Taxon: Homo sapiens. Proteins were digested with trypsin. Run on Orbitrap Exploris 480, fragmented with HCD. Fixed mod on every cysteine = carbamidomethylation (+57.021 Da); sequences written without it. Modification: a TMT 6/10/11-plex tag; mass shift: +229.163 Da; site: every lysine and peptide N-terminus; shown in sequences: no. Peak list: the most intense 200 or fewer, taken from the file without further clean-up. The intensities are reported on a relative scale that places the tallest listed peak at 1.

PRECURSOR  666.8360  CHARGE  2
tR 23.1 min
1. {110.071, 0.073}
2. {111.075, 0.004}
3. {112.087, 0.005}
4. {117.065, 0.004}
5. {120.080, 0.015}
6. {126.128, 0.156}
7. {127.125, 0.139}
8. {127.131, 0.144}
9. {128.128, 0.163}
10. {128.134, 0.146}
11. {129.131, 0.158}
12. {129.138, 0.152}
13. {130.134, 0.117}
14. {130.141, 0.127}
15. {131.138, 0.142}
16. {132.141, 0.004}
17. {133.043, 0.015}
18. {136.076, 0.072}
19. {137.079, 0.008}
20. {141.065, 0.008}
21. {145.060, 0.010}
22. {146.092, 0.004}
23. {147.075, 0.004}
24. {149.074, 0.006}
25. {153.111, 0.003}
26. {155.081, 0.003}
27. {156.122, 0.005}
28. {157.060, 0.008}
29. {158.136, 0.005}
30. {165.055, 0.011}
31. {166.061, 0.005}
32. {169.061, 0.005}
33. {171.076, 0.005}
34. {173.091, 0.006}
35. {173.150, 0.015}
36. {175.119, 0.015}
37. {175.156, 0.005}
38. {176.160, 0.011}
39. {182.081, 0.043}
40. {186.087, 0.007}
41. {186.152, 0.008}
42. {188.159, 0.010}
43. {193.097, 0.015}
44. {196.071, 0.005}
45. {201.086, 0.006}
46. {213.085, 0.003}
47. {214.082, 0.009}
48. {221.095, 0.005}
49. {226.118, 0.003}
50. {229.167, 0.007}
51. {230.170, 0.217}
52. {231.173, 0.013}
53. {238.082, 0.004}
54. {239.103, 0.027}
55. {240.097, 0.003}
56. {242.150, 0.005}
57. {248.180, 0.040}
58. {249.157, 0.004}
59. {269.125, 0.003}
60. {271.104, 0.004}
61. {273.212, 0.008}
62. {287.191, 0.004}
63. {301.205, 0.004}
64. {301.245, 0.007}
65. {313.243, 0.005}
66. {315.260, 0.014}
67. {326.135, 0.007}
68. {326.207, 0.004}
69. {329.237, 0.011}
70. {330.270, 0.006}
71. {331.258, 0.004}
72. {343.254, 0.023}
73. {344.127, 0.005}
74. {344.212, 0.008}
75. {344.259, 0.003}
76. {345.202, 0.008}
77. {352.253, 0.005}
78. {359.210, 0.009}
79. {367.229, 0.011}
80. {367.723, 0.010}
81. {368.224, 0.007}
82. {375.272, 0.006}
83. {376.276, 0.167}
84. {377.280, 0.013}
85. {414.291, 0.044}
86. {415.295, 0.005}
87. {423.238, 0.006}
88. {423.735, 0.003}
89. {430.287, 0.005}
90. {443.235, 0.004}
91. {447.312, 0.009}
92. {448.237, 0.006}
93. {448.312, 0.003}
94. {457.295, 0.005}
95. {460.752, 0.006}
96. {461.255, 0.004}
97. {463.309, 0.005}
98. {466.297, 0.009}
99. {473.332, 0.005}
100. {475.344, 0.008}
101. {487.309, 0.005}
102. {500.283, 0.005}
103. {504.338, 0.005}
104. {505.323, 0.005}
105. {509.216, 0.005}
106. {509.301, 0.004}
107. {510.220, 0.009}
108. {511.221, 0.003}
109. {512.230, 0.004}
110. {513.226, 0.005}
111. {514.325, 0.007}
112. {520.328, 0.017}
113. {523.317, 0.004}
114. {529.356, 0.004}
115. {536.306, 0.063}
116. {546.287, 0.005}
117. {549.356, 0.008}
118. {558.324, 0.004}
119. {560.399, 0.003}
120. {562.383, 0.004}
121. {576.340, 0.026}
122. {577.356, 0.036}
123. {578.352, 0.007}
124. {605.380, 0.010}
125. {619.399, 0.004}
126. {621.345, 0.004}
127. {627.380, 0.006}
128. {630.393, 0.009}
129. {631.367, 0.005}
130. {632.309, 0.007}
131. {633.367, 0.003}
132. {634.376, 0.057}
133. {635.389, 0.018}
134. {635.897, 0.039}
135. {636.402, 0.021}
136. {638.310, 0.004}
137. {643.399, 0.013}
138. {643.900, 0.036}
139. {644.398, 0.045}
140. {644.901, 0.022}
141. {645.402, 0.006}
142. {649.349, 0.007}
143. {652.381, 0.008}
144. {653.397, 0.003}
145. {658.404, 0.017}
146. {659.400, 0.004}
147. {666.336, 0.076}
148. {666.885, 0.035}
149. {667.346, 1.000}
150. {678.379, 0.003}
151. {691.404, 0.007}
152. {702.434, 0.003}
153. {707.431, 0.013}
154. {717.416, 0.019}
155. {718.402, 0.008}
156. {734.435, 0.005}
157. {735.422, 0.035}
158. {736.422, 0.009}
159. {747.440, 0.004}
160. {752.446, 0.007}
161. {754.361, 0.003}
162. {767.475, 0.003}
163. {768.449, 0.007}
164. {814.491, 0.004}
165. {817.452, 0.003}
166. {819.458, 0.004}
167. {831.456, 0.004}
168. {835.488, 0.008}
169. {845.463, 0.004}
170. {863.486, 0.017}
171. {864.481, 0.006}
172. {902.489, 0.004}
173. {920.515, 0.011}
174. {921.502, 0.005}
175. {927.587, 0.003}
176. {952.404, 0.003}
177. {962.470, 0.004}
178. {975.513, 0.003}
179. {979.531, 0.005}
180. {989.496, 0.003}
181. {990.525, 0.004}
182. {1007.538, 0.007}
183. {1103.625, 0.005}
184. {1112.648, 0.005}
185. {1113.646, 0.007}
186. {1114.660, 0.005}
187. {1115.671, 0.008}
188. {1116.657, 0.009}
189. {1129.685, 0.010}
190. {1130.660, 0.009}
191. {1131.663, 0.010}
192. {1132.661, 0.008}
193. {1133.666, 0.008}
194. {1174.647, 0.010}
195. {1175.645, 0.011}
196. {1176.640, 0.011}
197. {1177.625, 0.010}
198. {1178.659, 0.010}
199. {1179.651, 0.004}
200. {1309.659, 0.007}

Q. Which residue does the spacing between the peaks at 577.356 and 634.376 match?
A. The separation is 57.020, consistent with glycine (G) at residue mass 57.021.

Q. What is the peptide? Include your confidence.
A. IAYGTQGSSGY (confident, 99%)

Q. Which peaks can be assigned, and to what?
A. 182.081 (y1), 239.103 (y2), 326.135 (y3), 343.254 (b1), 414.291 (b2), 577.356 (b3), 634.376 (b4), 735.422 (b5), 863.486 (b6), 1007.538 (b8), 717.416 (b5-18), 902.489 (b7-18), 315.260 (a1), 549.356 (a3), 707.431 (a5), 835.488 (a6), 136.076 (imm Y), 230.170 (tag ion), 126.128 (reporter), 127.125 (reporter), 127.131 (reporter), 128.128 (reporter), 128.134 (reporter), 129.131 (reporter), 129.138 (reporter), 130.134 (reporter), 130.141 (reporter), 131.138 (reporter), 132.141 (reporter iso1), 137.079 (imm Y iso1), 231.173 (tag ion iso1), 344.259 (b1 iso1), 415.295 (b2 iso1), 736.422 (b5 iso1)

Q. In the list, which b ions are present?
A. b1, b2, b3, b4, b5, b6 and b8.